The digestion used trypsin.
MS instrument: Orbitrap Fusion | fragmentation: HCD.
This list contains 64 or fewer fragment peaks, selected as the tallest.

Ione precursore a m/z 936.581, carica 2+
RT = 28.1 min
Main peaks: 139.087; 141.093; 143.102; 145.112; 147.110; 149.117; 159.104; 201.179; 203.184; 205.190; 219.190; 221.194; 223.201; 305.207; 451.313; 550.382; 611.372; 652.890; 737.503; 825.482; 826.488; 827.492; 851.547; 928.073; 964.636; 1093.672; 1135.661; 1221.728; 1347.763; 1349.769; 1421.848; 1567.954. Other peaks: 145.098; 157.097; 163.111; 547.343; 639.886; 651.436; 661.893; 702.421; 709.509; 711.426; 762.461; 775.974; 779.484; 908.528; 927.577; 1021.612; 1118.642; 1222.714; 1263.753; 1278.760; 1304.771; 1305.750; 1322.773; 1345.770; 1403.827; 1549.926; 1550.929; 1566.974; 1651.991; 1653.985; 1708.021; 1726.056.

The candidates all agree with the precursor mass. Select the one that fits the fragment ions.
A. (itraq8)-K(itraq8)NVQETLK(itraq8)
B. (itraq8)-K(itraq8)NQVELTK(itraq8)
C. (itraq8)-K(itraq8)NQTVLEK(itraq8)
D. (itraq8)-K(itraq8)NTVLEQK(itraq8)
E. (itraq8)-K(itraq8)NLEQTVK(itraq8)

Answer: E
Matched b and y ions per candidate: 7 for A, 7 for B, 7 for C, 7 for D and 18 for E.

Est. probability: 0.99
Assigned peaks:
451.313,y1
547.343,b4++
550.382,y2
611.372,b5++
651.436,y3
652.890,b6-H2O++
661.893,b6++
702.421,b7-H2O++
709.509,a1
711.426,b7++
737.503,b1
762.461,y4-NH3
779.484,y4
851.547,b2
908.528,y5
927.577,p-H2O++
928.073,p-NH3++
964.636,b3
1021.612,y6
1093.672,b4
1118.642,y7-NH3
1135.661,y7
1221.728,b5
1304.771,b6-H2O
1305.750,b6-NH3
1322.773,b6
1403.827,b7-H2O
1421.848,b7